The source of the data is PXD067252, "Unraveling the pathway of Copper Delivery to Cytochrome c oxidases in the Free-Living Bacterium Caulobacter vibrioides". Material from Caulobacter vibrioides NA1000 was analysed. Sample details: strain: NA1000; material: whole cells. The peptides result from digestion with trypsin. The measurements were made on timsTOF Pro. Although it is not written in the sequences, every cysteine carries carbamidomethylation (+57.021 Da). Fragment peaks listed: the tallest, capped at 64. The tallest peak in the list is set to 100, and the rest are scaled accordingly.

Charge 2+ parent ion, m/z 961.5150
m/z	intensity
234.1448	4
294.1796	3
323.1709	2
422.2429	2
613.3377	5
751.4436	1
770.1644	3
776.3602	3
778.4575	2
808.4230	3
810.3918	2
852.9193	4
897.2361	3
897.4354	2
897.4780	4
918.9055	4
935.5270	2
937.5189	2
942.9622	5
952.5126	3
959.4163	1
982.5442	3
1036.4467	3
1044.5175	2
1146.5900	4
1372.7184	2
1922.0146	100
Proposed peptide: GAPPVKDLTPSGPTIQESK - 0.90
Chemical formula: C84H140N22O29
Precursor mass error: -0.1 ppm
Bond coverage: 6 of 18
Species: Caulobacter vibrioides
Order not fixed by the main ion series: G1-A2, D7-L8, T9-E17, S18-K19
Explained peaks:
234.1448	4	y2
294.1796	3	unknown
323.1709	2	b4
422.2429	2	b5
613.3377	5	unknown
751.4436	1	unknown
770.1644	3	unknown
776.3602	3	unknown
778.4575	2	b8
808.4230	3	unknown
810.3918	2	unknown
852.9193	4	unknown
897.2361	3	unknown
897.4354	2	unknown
897.4780	4	y17++
918.9055	4	unknown
935.5270	2	unknown
937.5189	2	unknown
942.9622	5	unknown
952.5126	3	prec-H2O++
959.4163	1	unknown
982.5442	3	unknown
1036.4467	3	unknown
1044.5175	2	unknown
1146.5900	4	unknown
1372.7184	2	y13
1922.0146	100	unknown